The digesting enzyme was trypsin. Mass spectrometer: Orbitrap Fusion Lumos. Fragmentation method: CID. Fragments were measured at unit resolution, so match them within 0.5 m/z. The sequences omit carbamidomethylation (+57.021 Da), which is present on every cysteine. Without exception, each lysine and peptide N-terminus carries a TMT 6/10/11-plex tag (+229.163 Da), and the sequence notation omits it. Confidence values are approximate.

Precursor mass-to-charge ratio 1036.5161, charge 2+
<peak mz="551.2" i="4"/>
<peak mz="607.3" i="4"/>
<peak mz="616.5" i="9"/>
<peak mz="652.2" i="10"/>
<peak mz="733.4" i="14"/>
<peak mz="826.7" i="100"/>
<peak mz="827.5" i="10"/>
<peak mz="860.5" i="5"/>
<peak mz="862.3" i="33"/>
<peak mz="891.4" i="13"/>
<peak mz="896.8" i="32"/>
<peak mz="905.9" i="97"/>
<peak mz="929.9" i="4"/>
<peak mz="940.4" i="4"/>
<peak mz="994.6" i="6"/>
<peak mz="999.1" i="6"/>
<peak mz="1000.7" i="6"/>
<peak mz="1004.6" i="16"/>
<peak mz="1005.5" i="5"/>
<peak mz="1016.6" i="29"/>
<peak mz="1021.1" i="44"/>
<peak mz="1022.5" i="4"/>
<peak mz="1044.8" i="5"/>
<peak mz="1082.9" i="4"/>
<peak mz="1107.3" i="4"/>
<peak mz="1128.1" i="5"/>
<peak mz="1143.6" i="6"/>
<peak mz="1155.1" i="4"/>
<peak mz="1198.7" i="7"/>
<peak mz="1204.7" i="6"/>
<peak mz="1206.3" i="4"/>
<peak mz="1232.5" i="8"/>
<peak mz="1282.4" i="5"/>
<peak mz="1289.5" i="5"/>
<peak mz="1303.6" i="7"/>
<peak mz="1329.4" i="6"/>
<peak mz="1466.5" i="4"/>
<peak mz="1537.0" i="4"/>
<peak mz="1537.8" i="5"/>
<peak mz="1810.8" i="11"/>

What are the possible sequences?
ASFRPTDQVAYADASPF (prob. 0.99)

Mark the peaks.
607.3 [y6] | 616.5 [b9(2+)] | 652.2 [b10(2+)] | 733.4 [b11(2+)] | 826.7 [b13(2+)] | 862.3 [b14(2+)] | 905.9 [b15(2+)] | 940.4 [y9] | 1004.6 [b7] | 1005.5 [b7 isotope] | 1537.0 [b12] | 1537.8 [y14]

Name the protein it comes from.
RCG20363, isoform CRA_a (Mtarc1, A6JGP5), residues 200 to 216; the same sequence is also encoded elsewhere (other genes: 1).